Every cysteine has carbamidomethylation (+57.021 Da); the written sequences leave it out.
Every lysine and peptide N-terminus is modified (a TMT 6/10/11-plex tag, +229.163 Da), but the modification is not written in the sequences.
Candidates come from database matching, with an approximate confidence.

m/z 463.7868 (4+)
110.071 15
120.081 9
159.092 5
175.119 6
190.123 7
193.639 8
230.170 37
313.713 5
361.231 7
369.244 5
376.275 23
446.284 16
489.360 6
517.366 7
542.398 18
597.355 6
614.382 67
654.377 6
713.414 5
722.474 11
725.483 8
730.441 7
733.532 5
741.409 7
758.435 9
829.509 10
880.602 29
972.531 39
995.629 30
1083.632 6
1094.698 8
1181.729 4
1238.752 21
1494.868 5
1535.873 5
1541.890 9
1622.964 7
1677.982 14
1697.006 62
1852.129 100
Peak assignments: 120.081 = imm(F), 193.639 = b1(2+), 230.170 = whole tag, 376.275 = y1, 597.355 = b3-NH3, 614.382 = b3, 654.377 = b4-NH3, 730.441 = a5, 733.532 = y2, 741.409 = b5-NH3, 758.435 = b5, 880.602 = y3, 972.531 = b7, 995.629 = y4, 1094.698 = y5, 1181.729 = y6, 1238.752 = y7, 1852.129 = prec
ID: RLDGSVDFKK
Confidence: 99%
PTMs: only the fixed ones | Error: -0.3 ppm | Explained intensity: 64% | From protein: Fibrinogen gamma chain (FGG, P02679) | Observed mass: 1851.118 Da | Residues the ladder does not order: L2-D3

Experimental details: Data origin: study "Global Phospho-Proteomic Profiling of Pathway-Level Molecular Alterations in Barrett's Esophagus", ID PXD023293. Source species: Homo sapiens. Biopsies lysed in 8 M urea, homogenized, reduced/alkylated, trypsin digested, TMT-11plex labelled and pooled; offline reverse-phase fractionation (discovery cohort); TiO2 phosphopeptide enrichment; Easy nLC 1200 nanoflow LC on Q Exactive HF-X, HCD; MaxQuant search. Sample details: material: esophageal biopsy; multiplexed: Barrett's esophagus, paired adjacent normal and non-Barrett's control biopsies. The digestion used trypsin. The measurements were made on Q Exactive HF-X. Fragment peaks have been charge-reduced to 1+ wherever their charge could be determined.